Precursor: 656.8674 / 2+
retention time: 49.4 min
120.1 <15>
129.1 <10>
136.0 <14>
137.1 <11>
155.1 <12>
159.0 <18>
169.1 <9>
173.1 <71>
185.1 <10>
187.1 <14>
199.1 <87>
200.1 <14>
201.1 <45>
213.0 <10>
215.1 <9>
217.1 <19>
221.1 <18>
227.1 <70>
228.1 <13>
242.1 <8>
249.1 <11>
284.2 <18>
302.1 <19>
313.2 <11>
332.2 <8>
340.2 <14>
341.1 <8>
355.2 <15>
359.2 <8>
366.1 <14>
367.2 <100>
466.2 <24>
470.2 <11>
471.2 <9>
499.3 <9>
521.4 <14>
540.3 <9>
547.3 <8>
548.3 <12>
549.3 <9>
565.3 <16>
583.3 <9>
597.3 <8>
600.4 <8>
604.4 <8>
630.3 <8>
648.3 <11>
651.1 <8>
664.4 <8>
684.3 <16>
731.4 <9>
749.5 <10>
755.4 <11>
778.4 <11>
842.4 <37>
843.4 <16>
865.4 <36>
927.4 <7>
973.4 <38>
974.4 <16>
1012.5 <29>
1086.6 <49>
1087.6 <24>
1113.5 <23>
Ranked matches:
#1 IIIMSATLDAEK[+8.0142], high, 99%
Modified residues: a heavy SILAC label on K12
Theoretical neutral mass: 1311.7199 Da
Mass error: +0.2 ppm
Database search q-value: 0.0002
Protein: Pre-mRNA-splicing factor ATP-dependent RNA helicase PRP43 (PRP43, P53131)
Protein's organism: Saccharomyces cerevisiae
Precursor neutral mass: 1311.720 Da
Residues the ladder does not order: none
Peak annotations: [(155.1, "y1 +K[+8.0142]"), (284.2, "y2 +E"), (355.2, "y3 +A"), (470.2, "y4 +D"), (583.3, "y5 +L"), (684.3, "y6 +T"), (755.4, "y7 +A"), (842.4, "y8 +S"), (973.4, "y9 +M"), (1086.6, "y10 +I"), (600.4, "y11^2+ +I"), (227.1, "b2 +II"), (340.2, "b3 +I"), (565.3, "y5-H2O"), (540.3, "b5-H2O"), (199.1, "a2"), (974.4, "y9 isotope"), (1087.6, "y10 isotope")]

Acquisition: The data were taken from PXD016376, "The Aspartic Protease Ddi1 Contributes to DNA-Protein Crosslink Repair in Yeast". Derived from Saccharomyces cerevisiae. Conditions of this sample: material: chromatin fraction. Protease for the digest: trypsin. Fragmentation was carried out by HCD, with Orbitrap Fusion as the instrument. The fragment scans are low resolution (about ±0.5 m/z).